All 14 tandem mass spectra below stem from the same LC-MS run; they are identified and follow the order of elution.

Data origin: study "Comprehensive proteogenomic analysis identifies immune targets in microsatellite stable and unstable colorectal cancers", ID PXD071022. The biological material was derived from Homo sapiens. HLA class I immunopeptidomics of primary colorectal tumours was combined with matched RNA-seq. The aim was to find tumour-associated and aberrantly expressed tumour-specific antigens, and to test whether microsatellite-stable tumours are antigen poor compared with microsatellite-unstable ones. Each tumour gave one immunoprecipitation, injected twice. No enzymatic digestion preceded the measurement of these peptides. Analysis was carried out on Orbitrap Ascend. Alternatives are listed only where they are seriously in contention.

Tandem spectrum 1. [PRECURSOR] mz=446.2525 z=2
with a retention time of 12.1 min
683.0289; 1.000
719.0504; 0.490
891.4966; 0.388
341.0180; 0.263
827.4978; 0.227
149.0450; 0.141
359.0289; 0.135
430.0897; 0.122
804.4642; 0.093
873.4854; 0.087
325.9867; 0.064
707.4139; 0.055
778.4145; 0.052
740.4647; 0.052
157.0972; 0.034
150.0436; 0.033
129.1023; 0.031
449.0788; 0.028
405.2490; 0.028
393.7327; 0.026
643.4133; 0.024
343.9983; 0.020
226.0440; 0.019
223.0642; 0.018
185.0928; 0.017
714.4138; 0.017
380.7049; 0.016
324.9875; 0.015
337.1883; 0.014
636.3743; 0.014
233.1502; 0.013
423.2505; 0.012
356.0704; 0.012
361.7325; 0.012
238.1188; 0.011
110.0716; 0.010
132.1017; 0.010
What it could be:
1) SPAKKM(ox)TL 0.90
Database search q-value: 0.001
Residues the ladder does not order: K4-M6
Identified fragments: y1 at 132.1017, a2 at 157.0972, b2 at 185.0928, y2 at 233.1502, b3-H2O at 238.1188, b7++ at 380.7049, y7-H2O++ at 393.7327, y5 at 636.3743, y6-CH4SO at 643.4133, y6 at 707.4139, y7-CH4SO at 740.4647, y7 at 804.4642, precursor at 891.4966

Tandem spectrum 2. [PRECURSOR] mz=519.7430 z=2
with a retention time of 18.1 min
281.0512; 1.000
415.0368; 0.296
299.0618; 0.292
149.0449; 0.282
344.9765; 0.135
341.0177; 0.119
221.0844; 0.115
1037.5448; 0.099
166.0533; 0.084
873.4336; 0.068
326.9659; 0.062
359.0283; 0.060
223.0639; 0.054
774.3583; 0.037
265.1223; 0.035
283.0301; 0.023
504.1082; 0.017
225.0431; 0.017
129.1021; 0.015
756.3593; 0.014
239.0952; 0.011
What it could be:
1) KENTDSVVM(ox) 0.90
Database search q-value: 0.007
Residues the ladder does not order: K1-V7
Identified fragments: y1 at 166.0533, y2 at 265.1223, b7-H2O at 756.3593, b7 at 774.3583, b8 at 873.4336

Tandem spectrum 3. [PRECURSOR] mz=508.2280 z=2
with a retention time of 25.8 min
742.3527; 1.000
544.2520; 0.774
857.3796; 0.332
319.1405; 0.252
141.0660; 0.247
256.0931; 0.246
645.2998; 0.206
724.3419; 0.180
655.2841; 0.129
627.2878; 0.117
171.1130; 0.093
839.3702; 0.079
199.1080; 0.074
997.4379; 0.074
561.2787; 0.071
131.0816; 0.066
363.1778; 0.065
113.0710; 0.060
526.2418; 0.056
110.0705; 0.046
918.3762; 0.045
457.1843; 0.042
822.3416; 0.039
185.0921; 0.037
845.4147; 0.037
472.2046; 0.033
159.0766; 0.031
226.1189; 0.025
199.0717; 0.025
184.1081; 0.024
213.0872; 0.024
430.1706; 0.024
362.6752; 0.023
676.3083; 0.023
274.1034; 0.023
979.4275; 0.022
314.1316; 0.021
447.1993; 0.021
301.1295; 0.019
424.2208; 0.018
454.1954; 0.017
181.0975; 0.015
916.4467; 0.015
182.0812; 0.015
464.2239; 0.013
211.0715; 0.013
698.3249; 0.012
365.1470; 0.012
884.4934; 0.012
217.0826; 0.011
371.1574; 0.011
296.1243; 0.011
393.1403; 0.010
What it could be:
1) GTDPTPQHY 0.99
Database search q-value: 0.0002
Residues the ladder does not order: G1-T2
Identified fragments: imm(H) at 110.0705, a2 at 131.0816, b2-H2O at 141.0660, b2 at 159.0766, int. PT-CO at 171.1130, int. PT-H2O at 181.0975, y1 at 182.0812, int. DP-CO at 185.0921, int. TD-H2O at 199.0717, int. PT at 199.1080, int. DP at 213.0872, int. TD at 217.0826, int. PQ at 226.1189, b3-H2O at 256.0931, b3 at 274.1034, y2-H2O at 301.1295, y2 at 319.1405, y6-H2O++ at 362.6752, int. PQH at 363.1778, b4 at 371.1574, int. PTPQ at 424.2208, y3-NH3 at 430.1706, y3 at 447.1993, b5-H2O at 454.1954, int. TPQH at 464.2239, b5 at 472.2046, y4-H2O at 526.2418, y4 at 544.2520, int. PTPQH at 561.2787, y5-H2O at 627.2878, y5 at 645.2998, y6-H2O at 724.3419, y6 at 742.3527, y7-H2O at 839.3702, y7 at 857.3796

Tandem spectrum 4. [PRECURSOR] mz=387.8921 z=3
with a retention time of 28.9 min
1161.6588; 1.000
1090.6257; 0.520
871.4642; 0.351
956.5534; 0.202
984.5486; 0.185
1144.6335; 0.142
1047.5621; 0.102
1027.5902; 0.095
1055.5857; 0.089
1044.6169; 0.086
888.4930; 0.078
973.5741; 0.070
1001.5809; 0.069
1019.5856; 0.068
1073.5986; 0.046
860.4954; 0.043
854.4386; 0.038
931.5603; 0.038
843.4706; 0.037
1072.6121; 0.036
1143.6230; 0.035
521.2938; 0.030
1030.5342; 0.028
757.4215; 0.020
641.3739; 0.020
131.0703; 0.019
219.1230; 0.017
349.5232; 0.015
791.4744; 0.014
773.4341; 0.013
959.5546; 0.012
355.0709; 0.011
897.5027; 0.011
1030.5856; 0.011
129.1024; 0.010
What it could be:
1) (pyro)-QPRRPRNLAA 0.90
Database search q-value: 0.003
Residues the ladder does not order: Q1-R4, P5-N7
Identified fragments: b4 at 521.2938, y6 at 641.3739, b6-NH3 at 757.4215, a7 at 860.4954, b7-NH3 at 871.4642, b7 at 888.4930, b8-NH3 at 984.5486, b8 at 1001.5809, a9 at 1044.6169, b9-NH3 at 1055.5857, b9 at 1072.6121, precursor at 1161.6588

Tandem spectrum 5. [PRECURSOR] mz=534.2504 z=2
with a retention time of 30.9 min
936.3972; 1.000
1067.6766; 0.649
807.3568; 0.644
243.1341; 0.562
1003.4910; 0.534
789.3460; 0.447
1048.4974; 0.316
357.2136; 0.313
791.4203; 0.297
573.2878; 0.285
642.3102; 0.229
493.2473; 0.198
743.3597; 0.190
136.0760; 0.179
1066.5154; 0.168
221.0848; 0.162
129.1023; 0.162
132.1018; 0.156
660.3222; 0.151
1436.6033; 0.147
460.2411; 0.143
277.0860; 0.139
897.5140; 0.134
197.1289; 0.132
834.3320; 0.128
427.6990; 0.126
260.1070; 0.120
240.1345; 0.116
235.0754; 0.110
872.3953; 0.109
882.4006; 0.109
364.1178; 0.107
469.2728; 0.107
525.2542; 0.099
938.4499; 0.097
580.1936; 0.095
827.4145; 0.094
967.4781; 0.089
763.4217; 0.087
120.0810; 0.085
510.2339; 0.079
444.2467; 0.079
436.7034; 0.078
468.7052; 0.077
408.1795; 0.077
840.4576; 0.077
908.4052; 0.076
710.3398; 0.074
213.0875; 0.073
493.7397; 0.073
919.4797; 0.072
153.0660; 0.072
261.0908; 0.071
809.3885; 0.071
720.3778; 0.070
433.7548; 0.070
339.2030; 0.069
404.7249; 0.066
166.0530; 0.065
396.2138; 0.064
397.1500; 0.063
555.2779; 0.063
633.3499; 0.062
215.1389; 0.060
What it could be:
1) KEVSESM(ox)EL 0.99
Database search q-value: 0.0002
Residues the ladder does not order: K1-V3
Identified fragments: y1 at 132.1018, int. SM(ox) at 235.0754, b2-H2O at 240.1345, y2-H2O at 243.1341, int. M(ox)E at 277.0860, b3-H2O at 339.2030, b3 at 357.2136, int. ESM(ox) at 364.1178, y3 at 408.1795, b4 at 444.2467, b8++ at 468.7052, b5-H2O at 555.2779, b5 at 573.2878, b6-H2O at 642.3102, b6 at 660.3222, b7-CH4SO at 743.3597, b7-H2O at 789.3460, b7 at 807.3568, b8-CH4SO at 872.3953, a8 at 908.4052, b8 at 936.3972

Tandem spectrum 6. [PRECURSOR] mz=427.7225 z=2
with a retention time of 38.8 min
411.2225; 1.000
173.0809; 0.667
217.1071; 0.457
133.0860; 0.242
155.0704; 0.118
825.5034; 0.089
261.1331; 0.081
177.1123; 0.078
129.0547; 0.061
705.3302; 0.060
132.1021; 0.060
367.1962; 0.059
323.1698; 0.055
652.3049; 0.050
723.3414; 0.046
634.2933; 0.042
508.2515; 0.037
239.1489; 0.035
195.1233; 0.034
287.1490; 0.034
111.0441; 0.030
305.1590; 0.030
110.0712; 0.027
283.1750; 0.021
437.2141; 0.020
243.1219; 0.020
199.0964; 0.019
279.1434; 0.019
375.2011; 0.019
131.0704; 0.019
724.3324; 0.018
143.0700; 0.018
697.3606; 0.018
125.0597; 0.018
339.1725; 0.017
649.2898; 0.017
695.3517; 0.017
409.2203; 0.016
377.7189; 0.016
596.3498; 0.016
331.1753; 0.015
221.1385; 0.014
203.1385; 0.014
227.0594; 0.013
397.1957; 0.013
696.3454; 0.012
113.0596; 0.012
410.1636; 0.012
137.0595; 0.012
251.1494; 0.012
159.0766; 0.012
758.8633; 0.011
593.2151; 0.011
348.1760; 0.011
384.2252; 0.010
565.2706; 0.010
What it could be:
1) GELHAGSAL 0.90
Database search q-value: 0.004
Residues the ladder does not order: G1-H4
Identified fragments: imm(H) at 110.0712, y1 at 132.1021, a2 at 159.0766, y2 at 203.1385, a4 at 409.2203, b4 at 437.2141, b5 at 508.2515, b6 at 565.2706, b7-H2O at 634.2933, b7 at 652.3049, a8 at 695.3517, b8-H2O at 705.3302, b8 at 723.3414

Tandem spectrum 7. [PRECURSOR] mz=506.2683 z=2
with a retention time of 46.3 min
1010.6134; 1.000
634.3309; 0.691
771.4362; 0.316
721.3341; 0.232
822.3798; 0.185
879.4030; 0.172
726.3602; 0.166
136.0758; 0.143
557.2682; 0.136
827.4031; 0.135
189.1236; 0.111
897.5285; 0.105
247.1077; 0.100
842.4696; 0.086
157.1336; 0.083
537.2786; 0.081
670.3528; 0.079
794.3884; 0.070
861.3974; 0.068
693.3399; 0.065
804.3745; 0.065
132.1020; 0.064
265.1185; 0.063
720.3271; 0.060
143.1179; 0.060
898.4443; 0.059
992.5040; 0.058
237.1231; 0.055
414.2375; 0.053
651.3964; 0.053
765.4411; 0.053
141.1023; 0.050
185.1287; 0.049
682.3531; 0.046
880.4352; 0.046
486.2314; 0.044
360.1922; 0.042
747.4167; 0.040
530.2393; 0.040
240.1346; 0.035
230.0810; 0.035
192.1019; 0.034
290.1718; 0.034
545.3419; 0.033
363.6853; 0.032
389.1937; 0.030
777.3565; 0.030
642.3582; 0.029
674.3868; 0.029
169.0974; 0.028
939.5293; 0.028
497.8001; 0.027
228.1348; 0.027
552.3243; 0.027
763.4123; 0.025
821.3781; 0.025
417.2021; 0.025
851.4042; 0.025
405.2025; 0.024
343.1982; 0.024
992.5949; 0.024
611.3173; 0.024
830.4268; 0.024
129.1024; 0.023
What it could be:
1) IATPVHNM(ox)L 0.85
2) something unlisted 0.15
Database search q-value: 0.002
Residues the ladder does not order: P4-V5, H6-M8
Identified fragments: y1 at 132.1020, a2 at 157.1336, b2 at 185.1287, y6++ at 363.6853, y7-H2O++ at 405.2025, y4 at 530.2393, y6 at 726.3602, y7-CH4SO at 763.4123, y7 at 827.4031, b8 at 880.4352, y8 at 898.4443

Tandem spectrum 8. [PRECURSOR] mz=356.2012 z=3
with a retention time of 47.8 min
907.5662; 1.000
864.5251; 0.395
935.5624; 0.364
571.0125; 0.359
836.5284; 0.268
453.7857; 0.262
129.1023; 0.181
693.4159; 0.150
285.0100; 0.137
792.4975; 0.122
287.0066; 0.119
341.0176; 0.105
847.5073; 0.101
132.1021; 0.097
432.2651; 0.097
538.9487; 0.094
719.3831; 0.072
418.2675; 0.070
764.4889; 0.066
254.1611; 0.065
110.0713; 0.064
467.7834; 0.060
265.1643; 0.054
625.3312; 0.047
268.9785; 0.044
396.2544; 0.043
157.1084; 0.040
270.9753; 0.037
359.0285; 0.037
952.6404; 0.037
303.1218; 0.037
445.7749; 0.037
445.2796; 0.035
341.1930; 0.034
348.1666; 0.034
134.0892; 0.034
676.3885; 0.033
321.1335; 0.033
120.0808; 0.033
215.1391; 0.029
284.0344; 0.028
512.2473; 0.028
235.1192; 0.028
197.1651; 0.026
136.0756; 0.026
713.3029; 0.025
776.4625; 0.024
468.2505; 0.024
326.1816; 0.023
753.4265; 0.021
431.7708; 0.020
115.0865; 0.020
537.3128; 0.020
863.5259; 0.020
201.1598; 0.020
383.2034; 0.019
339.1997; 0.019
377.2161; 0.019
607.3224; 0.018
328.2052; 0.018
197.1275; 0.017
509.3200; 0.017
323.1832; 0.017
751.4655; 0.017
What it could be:
1) IEAKLEGHGL 0.90
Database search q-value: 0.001
Residues the ladder does not order: I1-A3, H8-G9
Identified fragments: imm(H) at 110.0713, y1 at 132.1021, a2 at 215.1391, y3 at 326.1816, y7++ at 377.2161, y4 at 383.2034, b9++ at 468.2505, y5 at 512.2473, y6-H2O at 607.3224, y6 at 625.3312, y7 at 753.4265

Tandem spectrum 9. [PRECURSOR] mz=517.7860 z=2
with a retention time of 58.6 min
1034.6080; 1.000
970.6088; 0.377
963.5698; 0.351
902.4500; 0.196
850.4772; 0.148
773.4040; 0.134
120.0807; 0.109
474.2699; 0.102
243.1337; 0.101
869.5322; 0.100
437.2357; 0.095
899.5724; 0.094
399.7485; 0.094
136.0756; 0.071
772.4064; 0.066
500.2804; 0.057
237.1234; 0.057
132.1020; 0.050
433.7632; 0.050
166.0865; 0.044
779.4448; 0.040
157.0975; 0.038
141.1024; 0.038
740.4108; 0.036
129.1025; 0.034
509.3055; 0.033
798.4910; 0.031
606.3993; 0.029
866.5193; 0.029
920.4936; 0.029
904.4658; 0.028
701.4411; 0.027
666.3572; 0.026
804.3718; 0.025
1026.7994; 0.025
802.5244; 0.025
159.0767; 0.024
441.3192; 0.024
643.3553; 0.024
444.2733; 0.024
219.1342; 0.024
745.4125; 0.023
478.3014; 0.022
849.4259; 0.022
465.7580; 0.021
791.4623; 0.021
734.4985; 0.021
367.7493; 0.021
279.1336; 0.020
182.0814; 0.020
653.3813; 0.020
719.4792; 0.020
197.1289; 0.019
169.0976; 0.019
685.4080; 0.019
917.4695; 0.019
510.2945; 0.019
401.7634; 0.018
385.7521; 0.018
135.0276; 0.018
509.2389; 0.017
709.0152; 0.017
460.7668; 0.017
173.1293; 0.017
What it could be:
1) SPAIRTNYI 0.90
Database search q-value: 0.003
Residues the ladder does not order: R5-N7
Identified fragments: y1 at 132.1020, imm(Y) at 136.0756, a2 at 157.0975, y8-NH3++ at 465.7580, y8++ at 474.2699, y5 at 666.3572, b7 at 740.4108, y6 at 779.4448, y7 at 850.4772

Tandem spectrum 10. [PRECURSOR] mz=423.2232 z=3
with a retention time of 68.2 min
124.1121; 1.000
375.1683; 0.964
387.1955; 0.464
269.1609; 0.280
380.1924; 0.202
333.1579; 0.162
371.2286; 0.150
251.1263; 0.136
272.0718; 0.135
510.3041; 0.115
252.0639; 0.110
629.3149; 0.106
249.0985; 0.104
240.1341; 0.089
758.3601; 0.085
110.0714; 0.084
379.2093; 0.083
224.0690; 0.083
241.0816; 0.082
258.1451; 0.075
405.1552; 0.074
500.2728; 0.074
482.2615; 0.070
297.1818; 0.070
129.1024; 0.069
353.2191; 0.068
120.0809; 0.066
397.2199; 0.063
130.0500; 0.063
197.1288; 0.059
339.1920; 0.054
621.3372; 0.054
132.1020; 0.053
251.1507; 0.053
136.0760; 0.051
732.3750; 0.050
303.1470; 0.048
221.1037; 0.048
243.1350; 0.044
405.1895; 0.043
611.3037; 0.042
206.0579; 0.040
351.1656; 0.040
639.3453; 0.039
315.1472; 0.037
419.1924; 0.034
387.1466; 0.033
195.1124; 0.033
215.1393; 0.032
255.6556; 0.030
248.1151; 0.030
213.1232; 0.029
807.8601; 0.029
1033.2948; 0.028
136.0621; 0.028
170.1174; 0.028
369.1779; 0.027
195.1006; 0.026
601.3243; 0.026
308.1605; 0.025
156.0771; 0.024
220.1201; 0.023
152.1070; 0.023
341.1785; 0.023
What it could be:
1) KELEEELQHL 0.99
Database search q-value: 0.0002
Residues the ladder does not order: K1-E2
Identified fragments: imm(H) at 110.0714, y1 at 132.1020, b2-H2O at 240.1341, y2-H2O at 251.1507, y4++ at 255.6556, b2 at 258.1451, y2 at 269.1609, b3-H2O at 353.2191, b3 at 371.2286, y3-H2O at 379.2093, y3-NH3 at 380.1924, y3 at 397.2199, b4-H2O at 482.2615, b4 at 500.2728, y4 at 510.3041, b5-H2O at 611.3037, y5-H2O at 621.3372, b5 at 629.3149, y5 at 639.3453, b6 at 758.3601

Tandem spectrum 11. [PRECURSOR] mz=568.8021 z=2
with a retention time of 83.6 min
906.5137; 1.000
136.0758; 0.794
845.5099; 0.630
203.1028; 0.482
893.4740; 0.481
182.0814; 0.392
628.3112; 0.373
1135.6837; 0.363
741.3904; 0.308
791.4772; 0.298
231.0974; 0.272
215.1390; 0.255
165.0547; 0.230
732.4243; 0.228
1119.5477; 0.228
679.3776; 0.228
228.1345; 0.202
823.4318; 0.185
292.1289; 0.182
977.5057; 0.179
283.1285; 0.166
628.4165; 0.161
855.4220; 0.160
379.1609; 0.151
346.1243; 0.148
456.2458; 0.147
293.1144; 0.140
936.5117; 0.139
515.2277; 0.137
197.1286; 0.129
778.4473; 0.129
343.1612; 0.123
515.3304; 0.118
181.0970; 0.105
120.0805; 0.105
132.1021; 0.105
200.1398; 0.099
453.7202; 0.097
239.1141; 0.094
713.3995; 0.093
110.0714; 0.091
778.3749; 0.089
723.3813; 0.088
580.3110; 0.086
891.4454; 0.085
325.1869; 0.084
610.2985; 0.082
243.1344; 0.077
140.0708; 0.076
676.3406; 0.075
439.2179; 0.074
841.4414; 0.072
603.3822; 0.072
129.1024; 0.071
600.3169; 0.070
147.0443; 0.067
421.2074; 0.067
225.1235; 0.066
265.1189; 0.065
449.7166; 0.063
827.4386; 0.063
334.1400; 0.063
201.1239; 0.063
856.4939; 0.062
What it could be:
1) TEDYLRQVL 0.99
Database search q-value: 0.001
Residues the ladder does not order: T1-E2
Identified fragments: y1 at 132.1021, imm(Y) at 136.0758, a2 at 203.1028, b2 at 231.0974, b3 at 346.1243, b7++ at 453.7202, y4 at 515.3304, y5 at 628.4165, b6 at 778.3749, y6 at 791.4772, y7 at 906.5137

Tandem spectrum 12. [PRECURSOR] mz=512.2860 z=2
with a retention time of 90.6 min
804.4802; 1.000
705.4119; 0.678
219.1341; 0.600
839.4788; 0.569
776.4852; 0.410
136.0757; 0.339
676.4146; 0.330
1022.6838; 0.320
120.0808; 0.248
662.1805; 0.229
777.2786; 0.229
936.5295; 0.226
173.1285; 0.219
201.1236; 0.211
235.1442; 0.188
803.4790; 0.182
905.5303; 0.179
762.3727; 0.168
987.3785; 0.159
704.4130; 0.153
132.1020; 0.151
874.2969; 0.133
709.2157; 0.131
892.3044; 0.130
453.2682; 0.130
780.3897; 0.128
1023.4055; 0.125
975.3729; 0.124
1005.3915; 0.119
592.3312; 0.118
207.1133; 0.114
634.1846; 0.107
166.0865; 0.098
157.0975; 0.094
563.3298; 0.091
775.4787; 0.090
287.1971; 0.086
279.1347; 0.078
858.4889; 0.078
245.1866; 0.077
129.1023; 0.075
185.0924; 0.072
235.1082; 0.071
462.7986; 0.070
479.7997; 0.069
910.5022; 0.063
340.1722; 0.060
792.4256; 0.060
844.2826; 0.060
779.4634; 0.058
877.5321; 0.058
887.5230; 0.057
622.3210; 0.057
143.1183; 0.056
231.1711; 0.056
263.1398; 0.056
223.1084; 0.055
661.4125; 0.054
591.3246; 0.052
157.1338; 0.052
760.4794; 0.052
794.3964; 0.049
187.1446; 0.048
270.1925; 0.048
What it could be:
1) SPYIRALGF 0.99
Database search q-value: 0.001
Residues the ladder does not order: R5-L7
Identified fragments: imm(F) at 120.0808, imm(Y) at 136.0757, a2 at 157.0975, y1 at 166.0865, b2 at 185.0924, y2 at 223.1084, y5 at 563.3298, y6 at 676.4146, y7 at 839.4788, b8 at 858.4889, y8 at 936.5295

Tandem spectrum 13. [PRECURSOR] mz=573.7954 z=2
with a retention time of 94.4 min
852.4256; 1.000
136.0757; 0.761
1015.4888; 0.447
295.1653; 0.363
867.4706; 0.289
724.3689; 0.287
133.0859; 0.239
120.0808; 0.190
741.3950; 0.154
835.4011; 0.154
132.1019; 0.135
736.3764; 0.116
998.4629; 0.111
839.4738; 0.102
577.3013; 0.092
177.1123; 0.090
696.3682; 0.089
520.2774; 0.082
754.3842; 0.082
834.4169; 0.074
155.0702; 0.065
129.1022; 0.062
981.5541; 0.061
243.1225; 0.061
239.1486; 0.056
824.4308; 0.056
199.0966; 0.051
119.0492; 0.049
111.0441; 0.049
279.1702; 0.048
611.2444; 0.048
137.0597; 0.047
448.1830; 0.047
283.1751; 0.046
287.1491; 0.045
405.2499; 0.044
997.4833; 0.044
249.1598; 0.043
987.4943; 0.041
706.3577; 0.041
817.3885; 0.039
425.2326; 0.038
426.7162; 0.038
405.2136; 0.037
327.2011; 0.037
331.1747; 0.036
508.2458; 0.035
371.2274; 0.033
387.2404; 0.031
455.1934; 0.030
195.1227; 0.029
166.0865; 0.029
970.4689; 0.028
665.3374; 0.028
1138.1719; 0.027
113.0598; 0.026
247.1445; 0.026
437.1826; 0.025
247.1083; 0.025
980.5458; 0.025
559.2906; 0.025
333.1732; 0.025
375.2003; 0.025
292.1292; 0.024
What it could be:
1) KLYDGFQYL 0.99
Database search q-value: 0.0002
Residues the ladder does not order: K1-Y3
Identified fragments: imm(F) at 120.0808, y1 at 132.1019, imm(Y) at 136.0757, int. QY at 292.1292, y2 at 295.1653, b3-H2O at 387.2404, y3-H2O at 405.2136, b3 at 405.2499, b7++ at 426.7162, int. DGFQ at 448.1830, b8++ at 508.2458, b4 at 520.2774, b5-H2O at 559.2906, b5 at 577.3013, a6 at 696.3682, b6-H2O at 706.3577, b6 at 724.3689, a7 at 824.4308, b7-H2O at 834.4169, b7-NH3 at 835.4011, b7 at 852.4256, a8 at 987.4943, b8-H2O at 997.4833, b8-NH3 at 998.4629, b8 at 1015.4888

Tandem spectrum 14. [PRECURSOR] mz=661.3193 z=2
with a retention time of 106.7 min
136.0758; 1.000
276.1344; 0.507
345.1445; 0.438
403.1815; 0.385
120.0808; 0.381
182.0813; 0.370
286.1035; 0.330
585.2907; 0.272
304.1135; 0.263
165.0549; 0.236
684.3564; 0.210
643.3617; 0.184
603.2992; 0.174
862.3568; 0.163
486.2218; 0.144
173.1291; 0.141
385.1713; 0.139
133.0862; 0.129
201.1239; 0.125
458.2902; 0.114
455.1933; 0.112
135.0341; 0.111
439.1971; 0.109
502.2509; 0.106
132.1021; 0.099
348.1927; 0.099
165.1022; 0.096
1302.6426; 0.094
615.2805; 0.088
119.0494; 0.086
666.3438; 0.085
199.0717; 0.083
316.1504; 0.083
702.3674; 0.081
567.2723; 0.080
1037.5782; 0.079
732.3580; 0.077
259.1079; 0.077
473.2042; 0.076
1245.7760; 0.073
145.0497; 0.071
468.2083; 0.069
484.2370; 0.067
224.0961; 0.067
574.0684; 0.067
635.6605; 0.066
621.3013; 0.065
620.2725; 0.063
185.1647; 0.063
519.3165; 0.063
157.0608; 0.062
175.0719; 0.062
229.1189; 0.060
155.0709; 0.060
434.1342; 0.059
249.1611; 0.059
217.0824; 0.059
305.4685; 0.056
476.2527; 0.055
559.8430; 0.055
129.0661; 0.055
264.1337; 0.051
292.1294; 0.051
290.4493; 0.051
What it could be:
1) SSEVVTVFQYY 0.99
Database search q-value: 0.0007
Residues the ladder does not order: none
Identified fragments: imm(F) at 120.0808, imm(Y) at 136.0758, b2-H2O at 157.0608, int. VT-CO at 173.1291, b2 at 175.0719, y1 at 182.0813, int. SE-H2O at 199.0717, int. VT at 201.1239, int. SE at 217.0824, int. EV at 229.1189, int. QY-CO at 264.1337, int. FQ at 276.1344, b3-H2O at 286.1035, int. QY at 292.1294, b3 at 304.1135, int. SEV at 316.1504, y2 at 345.1445, int. TVF at 348.1927, b4-H2O at 385.1713, b4 at 403.1815, int. FQY at 439.1971, y3-H2O at 455.1933, y3 at 473.2042, int. TVFQ at 476.2527, b5-H2O at 484.2370, b5 at 502.2509, b6-H2O at 585.2907, b6 at 603.2992, y4 at 620.2725, b7-H2O at 684.3564, b7 at 702.3674